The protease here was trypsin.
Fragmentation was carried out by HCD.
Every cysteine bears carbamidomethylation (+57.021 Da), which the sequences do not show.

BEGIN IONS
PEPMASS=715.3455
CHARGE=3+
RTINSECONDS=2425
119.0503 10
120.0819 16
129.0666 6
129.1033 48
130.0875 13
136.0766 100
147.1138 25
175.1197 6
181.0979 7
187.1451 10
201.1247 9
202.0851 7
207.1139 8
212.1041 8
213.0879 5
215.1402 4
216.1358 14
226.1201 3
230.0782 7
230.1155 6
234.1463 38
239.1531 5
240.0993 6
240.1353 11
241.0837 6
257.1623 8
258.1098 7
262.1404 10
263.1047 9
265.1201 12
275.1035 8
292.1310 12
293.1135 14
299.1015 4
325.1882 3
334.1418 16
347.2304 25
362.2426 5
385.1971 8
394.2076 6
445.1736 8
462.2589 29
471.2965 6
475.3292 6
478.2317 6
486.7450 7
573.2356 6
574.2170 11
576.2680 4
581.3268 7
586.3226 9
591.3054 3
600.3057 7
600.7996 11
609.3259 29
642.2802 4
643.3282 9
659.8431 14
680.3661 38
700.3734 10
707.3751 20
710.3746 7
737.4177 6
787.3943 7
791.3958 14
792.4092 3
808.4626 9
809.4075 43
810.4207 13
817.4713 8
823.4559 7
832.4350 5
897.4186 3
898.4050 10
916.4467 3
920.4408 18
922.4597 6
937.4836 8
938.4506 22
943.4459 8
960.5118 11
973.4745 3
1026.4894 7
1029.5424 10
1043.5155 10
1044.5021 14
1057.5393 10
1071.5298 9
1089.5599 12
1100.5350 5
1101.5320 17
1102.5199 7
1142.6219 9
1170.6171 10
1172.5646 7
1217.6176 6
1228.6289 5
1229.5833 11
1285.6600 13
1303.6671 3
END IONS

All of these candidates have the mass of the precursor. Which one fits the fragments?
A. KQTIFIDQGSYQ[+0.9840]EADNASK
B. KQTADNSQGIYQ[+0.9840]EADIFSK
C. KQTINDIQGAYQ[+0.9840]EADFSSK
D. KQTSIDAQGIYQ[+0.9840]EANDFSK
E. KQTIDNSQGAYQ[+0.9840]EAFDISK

Option: E; peptide: KQTIDNSQGAYQ[+0.9840]EAFDISK.

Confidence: fairly high, 90%
Not ruled out: KQTIDNSQ[+0.9840]GAYQEAFDISK [very low, 10%]
Peak annotations for the first candidate: imm F = 120.0819, internal GA = 129.0666, y1-H2O = 129.1033, y1-NH3 = 130.0875, imm Y = 136.0766, y1 = 147.1138, internal TI-CO = 187.1451, internal IS = 201.1247, internal NS = 202.0851, internal QT-H2O = 212.1041, internal TI = 215.1402, y2-H2O = 216.1358, internal DN = 230.0782, internal QT = 230.1155, y2 = 234.1463, b2-H2O = 239.1531, b2-NH3 = 240.1353, b2 = 257.1623, internal FD = 263.1047, internal YQ[+0.9840]-CO = 265.1201, internal GAY = 292.1310, internal YQ[+0.9840] = 293.1135, internal AFD = 334.1418, y3 = 347.2304, b7-H2O²⁺ = 385.1971, b7²⁺ = 394.2076, internal DNSQ = 445.1736, y4 = 462.2589, b4 = 471.2965, b9-NH3²⁺ = 478.2317, b9²⁺ = 486.7450, b5 = 586.3226, y5 = 609.3259, y6 = 680.3661, b6 = 700.3734, b7 = 787.3943, y7-H2O = 791.3958, y7 = 809.4075, y8-H2O = 920.4408, y8 = 938.4506, b10-NH3 = 1026.4894, b10 = 1043.5155, y10 = 1172.5646, y11 = 1229.5833